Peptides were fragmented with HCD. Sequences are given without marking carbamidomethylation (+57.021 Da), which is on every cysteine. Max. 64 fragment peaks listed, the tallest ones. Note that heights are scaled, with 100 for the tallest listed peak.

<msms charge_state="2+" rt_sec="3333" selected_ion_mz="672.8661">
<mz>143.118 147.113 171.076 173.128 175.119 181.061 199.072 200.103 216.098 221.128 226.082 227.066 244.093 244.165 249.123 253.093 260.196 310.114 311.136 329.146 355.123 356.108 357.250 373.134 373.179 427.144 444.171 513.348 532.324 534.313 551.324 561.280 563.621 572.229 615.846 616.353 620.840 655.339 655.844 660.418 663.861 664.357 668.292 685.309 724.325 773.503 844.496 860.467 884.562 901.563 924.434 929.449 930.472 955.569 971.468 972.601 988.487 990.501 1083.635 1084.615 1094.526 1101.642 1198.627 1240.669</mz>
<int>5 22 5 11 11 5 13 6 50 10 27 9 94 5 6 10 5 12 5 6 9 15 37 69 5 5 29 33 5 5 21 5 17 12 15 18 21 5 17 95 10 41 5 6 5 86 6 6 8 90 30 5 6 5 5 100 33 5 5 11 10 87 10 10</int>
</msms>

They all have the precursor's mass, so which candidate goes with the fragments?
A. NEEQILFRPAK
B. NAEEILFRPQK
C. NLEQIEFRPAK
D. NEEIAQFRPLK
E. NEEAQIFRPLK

The answer is E, NEEAQIFRPLK.

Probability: 0.99
Labelled peaks:
y_8 972.60
y_5 660.42
b_2 244.09
y_7 901.56
y_9 1101.64
y_6 773.50
b_3 373.13
a_2 216.10
prec-NH3^2 664.36
y_3 357.25
y_4 513.35
b_8 988.49
b_4 444.17
b_2-H2O 226.08
y_1 147.11
y_9^2 551.32
y_10^2+i 616.35
b_3-NH3 356.11
y_10^2 615.85
b_5 572.23
y_9-NH3 1084.62
prec-H2O^2 663.86
b_10 1198.63
b_2-NH3 227.07
b_3-H2O 355.12
b_6 685.31
internal AQ 200.10
internal EAQ 329.15
b_6-NH3 668.29
internal EAQ-H2O 311.14
b_4-NH3 427.14
y_9-H2O 1083.64
y_8-NH3 955.57
b_8-NH3 971.47
y_2 260.20